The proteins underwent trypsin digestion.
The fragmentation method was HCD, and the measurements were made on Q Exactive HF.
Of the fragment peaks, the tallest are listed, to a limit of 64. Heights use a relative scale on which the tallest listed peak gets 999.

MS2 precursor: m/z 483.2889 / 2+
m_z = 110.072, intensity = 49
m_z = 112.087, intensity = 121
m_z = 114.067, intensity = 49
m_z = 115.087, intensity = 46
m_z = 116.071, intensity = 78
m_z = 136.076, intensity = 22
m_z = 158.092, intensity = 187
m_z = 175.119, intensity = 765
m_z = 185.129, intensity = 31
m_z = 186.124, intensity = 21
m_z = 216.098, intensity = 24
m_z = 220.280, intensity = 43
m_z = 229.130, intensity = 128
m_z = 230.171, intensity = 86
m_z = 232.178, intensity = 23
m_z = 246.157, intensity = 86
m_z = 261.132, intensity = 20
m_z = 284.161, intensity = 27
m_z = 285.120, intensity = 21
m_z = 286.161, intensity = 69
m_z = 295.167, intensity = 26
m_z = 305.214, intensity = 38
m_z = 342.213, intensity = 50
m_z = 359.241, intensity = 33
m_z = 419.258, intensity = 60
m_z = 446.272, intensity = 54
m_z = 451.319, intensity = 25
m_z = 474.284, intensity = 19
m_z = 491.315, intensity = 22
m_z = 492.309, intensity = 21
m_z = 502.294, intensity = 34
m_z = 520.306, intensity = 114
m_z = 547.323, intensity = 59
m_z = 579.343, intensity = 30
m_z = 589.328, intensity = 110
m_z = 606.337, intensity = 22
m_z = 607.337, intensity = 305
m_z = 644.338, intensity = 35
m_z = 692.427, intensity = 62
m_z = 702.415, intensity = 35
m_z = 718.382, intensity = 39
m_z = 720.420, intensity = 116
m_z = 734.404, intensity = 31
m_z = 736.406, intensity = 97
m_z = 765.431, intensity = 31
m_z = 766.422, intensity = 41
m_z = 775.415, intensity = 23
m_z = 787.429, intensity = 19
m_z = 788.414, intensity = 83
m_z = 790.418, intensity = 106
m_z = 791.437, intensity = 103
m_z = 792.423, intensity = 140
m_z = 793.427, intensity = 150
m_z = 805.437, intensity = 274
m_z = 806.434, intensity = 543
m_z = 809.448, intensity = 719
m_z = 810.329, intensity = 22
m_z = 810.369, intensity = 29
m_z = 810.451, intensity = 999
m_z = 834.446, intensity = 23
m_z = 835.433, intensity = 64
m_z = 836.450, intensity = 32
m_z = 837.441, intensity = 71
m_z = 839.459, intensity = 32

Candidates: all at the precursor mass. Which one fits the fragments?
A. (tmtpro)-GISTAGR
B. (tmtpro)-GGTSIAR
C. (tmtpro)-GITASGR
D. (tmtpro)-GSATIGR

B
Looking at matched b and y ions, we get 1 for A, 9 for B, 1 for C and 3 for D.

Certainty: high
Peak labels: R-NH3 immonium = 112.087, y(1)-NH3 = 158.092, y(1) = 175.119, y(2)-NH3 = 229.130, y(2) = 246.157, intact tag = 305.214, y(3)-NH3 = 342.213, y(3) = 359.241, b(2) = 419.258, y(4) = 446.272, precursor-H2O++ = 474.284, a(3) = 492.309, b(3)-H2O = 502.294, b(3) = 520.306, y(5) = 547.323, a(4) = 579.343, b(4)-H2O = 589.328, b(4) = 607.337, a(5) = 692.427, b(5)-H2O = 702.415, b(5) = 720.420